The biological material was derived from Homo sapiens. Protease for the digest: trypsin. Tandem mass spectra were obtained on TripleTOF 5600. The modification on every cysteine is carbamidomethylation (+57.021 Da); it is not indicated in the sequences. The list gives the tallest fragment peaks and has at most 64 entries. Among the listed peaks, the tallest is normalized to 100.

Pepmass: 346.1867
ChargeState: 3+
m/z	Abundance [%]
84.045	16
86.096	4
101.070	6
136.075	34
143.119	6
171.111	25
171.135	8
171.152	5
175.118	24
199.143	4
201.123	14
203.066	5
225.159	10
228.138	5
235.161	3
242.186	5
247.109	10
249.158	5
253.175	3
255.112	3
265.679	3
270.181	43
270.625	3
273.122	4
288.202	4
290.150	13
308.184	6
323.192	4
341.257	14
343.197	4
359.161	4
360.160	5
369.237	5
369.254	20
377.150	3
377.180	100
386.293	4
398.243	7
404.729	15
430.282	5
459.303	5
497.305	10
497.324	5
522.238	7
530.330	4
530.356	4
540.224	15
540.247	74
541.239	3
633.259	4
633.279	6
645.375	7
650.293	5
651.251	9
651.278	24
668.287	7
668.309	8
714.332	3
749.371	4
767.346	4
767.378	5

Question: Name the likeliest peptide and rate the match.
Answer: VAVVQYSDR (99%)

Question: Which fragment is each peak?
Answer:
377.180 y_3
540.247 y_4
270.181 b_3
136.075 imm Y
171.111 b_2
175.118 y_1
651.278 y_5-NH3
369.254 b_4
84.045 imm Q-NH3
341.257 a_4
290.150 y_2
497.305 b_5
668.309 y_5
522.238 y_4-H2O
398.243 internal-AVVQ
143.119 a_2
101.070 imm Q
242.186 a_3
360.160 y_3-NH3
650.293 y_5-H2O
767.378 y_6
203.066 internal-SD
273.122 y_2-NH3
359.161 y_3-H2O
749.371 y_6-H2O
270.625 y_4 2+

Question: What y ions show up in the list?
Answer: y1, y2, y3, y4, y5 and y6.

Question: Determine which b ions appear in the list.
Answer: b2, b3, b4 and b5.